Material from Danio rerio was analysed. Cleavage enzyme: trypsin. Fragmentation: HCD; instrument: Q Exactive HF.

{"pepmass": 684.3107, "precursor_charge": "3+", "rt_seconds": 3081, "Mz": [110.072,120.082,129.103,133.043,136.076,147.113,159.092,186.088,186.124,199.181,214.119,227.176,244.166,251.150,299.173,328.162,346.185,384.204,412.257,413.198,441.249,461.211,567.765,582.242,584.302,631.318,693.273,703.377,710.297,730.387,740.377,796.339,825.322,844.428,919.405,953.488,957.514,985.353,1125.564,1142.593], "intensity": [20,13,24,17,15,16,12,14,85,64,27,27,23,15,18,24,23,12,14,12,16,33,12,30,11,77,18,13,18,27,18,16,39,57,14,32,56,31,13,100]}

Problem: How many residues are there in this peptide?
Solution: 17 residues in total.

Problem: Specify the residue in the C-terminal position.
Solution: The residue is lysine (K).

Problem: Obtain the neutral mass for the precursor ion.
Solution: By the relation M = (m/z − 1.00728) × 3, M is 2049.910 Da.

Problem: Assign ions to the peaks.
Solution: {"147.113": "y_1", "582.242": "y_5", "710.297": "y_6", "825.322": "y_7", "985.353": "y_8", "796.339": "y_13 2+", "919.405": "y_15 2+", "214.119": "b_2", "953.488": "b_8", "129.103": "y_1-H2O", "693.273": "y_6-NH3", "186.124": "a_2", "384.204": "internal VFH", "110.072": "immonium H", "120.082": "immonium F", "133.043": "immonium C(cam)"}

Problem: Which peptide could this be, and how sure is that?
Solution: {"NVVFHQLDIC[+57.0215]DQGSC[+57.0215]MK": 0.99}

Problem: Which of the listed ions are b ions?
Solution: b2 and b8.